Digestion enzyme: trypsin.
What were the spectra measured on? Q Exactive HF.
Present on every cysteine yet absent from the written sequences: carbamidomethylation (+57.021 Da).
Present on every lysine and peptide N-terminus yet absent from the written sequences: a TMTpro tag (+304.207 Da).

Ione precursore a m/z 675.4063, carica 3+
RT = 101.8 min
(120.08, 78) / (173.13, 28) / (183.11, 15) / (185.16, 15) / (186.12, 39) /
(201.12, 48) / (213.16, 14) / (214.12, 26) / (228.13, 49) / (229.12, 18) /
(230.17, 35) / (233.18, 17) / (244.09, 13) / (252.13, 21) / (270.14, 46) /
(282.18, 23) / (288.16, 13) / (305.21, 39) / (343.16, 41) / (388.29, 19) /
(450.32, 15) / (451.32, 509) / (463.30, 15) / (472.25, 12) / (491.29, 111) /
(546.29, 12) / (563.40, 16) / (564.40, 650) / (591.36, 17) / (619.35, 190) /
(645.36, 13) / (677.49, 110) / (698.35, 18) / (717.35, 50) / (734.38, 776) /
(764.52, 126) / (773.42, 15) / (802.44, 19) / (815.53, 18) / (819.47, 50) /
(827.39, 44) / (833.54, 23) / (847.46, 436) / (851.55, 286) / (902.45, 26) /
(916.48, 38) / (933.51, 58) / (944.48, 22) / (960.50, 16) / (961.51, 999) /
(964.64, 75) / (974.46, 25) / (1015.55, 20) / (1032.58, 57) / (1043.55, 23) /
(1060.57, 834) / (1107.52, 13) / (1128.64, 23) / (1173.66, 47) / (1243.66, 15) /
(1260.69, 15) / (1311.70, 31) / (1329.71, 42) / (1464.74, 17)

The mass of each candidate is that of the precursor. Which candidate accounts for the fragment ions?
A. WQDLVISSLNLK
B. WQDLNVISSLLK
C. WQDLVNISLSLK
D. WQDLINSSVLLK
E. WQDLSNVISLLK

Pick B, WQDLNVISSLLK.

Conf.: 99%
Peak labels:
- 451.32: y1 +K
- 564.40: y2 +L
- 677.49: y3 +L
- 764.52: y4 +S
- 851.55: y5 +S
- 964.64: y6 +I
- 491.29: b1 +W
- 619.35: b2 +Q
- 734.38: b3 +D
- 847.46: b4 +L
- 961.51: b5 +N
- 1060.57: b6 +V
- 1173.66: b7 +I
- 1260.69: b8 +S
- 833.54: y5-H2O
- 717.35: b3-NH3
- 944.48: b5-NH3
- 1043.55: b6-NH3
- 1243.66: b8-NH3
- 1329.71: b9-H2O
- 463.30: a1
- 591.36: a2
- 819.47: a4
- 933.51: a5
- 1032.58: a6
- 173.13: internal IS-CO
- 183.11: internal IS-H2O
- 185.16: internal VI-CO
- 186.12: internal NV-CO
- 201.12: internal IS
- 213.16: internal VI
- 214.12: internal NV
- 228.13: internal LN
- 229.12: internal DL
- 244.09: internal QD
- 270.14: internal ISS-H2O
- 288.16: internal ISS
- 343.16: internal DLN
- 305.21: intact tag
Another precursor seems to contribute: FMDEFFEQVEEIR, charge 3, m/z 675.00; its peaks: y4 546.29, y5 645.36, b3 698.35, y6 773.42, b4 827.39, y7 902.45, b5 974.46